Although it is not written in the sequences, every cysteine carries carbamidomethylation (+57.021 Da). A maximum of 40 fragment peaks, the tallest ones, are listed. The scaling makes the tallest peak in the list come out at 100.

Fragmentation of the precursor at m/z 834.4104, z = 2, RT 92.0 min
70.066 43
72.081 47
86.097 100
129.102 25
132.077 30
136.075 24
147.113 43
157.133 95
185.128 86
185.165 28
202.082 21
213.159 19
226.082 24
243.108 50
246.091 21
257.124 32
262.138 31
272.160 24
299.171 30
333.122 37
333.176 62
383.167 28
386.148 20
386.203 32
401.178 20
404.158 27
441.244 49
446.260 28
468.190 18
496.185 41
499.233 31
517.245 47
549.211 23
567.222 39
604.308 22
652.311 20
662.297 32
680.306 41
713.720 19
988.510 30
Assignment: ALSGGMYPVSCVLADK, probability 99%
Elemental formula: C72H118N18O23S2
Monoisotopic mass: 1666.8059 Da
Mass error: +0.2 ppm
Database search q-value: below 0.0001
Protein's organism: Cryptococcus neoformans
Measured neutral mass: 1666.806 Da
Order not shown by the fragments: A1-L2, P8-V12
Marked peaks:
70.066 43 Imm-P
72.081 47 Imm-V
86.097 100 Imm-L/I
129.102 25 y1-H2O
132.077 30 unassigned
136.075 24 Imm-Y
147.113 43 y1
157.133 95 a2
185.128 86 b2
185.165 28 int VL-CO
202.082 21 int SGG
213.159 19 int VL
226.082 24 unassigned
243.108 50 unassigned
246.091 21 int GGM
257.124 32 unassigned
262.138 31 y2
272.160 24 b3
299.171 30 unassigned
333.122 37 int SGGM
333.176 62 y3
383.167 28 unassigned
386.148 20 unassigned
386.203 32 b5
401.178 20 unassigned
404.158 27 unassigned
441.244 49 unassigned
446.260 28 y4
468.190 18 unassigned
496.185 41 unassigned
499.233 31 b6-H2O
517.245 47 b6
549.211 23 unassigned
567.222 39 unassigned
604.308 22 unassigned
652.311 20 a7
662.297 32 b7-H2O
680.306 41 b7
713.720 19 unassigned
988.510 30 y9

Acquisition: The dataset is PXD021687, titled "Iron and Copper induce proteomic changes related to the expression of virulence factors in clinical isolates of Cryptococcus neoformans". Species sampled: Cryptococcus neoformans VNI. The sample: strain: clinical isolate 2807 (VNI); material: cytoplasmic protein extract of yeast cells; medium: minimal medium. The peptides result from digestion with trypsin. Acquisition instrument: Q Exactive HF.